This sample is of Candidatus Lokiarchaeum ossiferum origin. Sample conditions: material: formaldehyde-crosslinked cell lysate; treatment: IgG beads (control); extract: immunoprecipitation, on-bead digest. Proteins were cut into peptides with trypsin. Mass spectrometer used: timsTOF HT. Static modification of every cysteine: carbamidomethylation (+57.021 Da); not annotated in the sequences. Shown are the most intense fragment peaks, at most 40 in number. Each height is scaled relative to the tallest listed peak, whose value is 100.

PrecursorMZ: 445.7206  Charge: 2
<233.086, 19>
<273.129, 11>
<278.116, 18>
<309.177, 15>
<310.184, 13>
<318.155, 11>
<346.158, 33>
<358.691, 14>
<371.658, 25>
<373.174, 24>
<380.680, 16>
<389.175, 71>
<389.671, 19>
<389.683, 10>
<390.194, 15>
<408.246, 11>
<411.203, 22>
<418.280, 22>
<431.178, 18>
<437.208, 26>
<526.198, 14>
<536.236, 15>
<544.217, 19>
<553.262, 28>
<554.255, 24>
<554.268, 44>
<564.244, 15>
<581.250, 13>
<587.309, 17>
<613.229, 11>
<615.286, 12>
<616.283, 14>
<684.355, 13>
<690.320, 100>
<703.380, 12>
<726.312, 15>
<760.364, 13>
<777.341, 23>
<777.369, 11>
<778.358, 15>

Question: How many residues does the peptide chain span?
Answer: The peptide has 7 residues.

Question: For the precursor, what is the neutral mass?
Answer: A neutral mass of 889.427 Da follows from (m/z − 1.00728) × 2.

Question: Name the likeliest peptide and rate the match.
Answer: {"LSHYNEK": "highly likely"}

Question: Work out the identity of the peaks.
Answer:
390.194  y(3)
553.262  y(4)
690.320  y(5)
777.341  y(6)
389.175  y(6)++
615.286  b(5)
373.174  y(3)-NH3
536.236  y(4)-NH3
726.312  b(6)-H2O
310.184  a(3)
437.208  precursor-NH3++

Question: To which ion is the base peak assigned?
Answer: At m/z 690.320 the ion is y(5), which denotes the last 5 residues (HYNEK), charge 1+.

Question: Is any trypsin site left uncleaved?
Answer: No, none.

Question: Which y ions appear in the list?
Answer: y3, y4, y5 and y6.